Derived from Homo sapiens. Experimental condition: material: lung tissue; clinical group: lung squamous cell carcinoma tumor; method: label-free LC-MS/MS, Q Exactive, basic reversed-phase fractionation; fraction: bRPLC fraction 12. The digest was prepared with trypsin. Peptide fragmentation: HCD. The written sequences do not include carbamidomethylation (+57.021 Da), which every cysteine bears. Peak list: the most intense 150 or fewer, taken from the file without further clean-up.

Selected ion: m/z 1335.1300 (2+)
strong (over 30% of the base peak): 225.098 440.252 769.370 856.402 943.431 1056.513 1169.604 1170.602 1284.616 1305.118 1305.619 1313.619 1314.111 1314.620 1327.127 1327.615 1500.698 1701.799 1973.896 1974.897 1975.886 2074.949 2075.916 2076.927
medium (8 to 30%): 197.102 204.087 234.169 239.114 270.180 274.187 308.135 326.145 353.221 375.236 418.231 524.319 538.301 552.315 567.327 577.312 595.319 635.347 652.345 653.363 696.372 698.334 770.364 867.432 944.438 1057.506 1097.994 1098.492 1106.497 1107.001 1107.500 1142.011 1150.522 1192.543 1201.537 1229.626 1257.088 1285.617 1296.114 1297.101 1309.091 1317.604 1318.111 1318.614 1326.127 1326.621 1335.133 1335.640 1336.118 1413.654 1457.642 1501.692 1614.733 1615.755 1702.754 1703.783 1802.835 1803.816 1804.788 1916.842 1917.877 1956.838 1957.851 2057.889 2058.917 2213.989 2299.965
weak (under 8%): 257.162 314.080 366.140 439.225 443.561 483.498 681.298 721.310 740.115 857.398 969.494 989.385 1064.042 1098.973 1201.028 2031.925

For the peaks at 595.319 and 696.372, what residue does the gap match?
Gap: 101.053 | Match: threonine (T) | Residue mass: 101.048

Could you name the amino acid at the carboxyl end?
Residue: arginine (R).

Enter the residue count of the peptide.
It contains 24 residues.

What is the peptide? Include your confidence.
1. (carb)-LLTSHTGNTSNSEDILSSACYTVR (very high, 99%)

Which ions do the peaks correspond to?
943.431 y_8; 1169.604 y_10; 1974.897 y_18 13C; 1973.896 y_18; 2074.949 y_19; 1056.513 y_9; 1170.602 y_10 13C; 856.402 y_7; 1500.698 y_13; 1701.799 y_15; 1284.616 y_11; 1975.886 y_18 13C2; 440.252 b_4-H2O; 769.370 y_6; 225.098 int SH; 375.236 y_3; 1501.692 y_13 13C; 1107.001 y_20++ 13C; 270.180 b_2; 944.438 y_8 13C; 1802.835 y_16; 1107.500 y_20++ 13C2; 1098.492 y_20-NH3++ 13C; 1614.733 y_14; 1956.838 y_18-NH3; 1335.640 precursor++ 13C; 1106.497 y_20++; 1097.994 y_20-NH3++; 698.334 y_5; 353.221 b_3-H2O; 2057.889 y_19-NH3; 538.301 y_4; 274.187 y_2; 1257.088 y_23++; 577.312 b_5-H2O; 326.145 int TSH; 595.319 b_5; 1326.621 precursor-H2O++ 13C; 1326.127 precursor-H2O++; 1957.851 y_18-NH3 13C; 239.114 int HT; 567.327 a_5; 696.372 b_6; 197.102 int SH-CO; 1285.617 y_11 13C; 1413.654 y_12; 867.432 b_8; 1916.842 y_17; 1335.133 precursor++; 308.135 int TSH-H2O; 681.298 y_5-NH3; 857.398 y_7 13C; 257.162 y_2-NH3

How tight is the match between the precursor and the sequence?
theoretical_mz=1335.1272; error=+2.1 ppm.

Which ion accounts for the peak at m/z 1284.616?
m/z 1284.616 corresponds to y_11, i.e. the last 11 residues (DILSSACYTVR), charge 1+.

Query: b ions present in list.
b2, b5, b6 and b8.

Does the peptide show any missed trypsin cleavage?
No missed cleavages.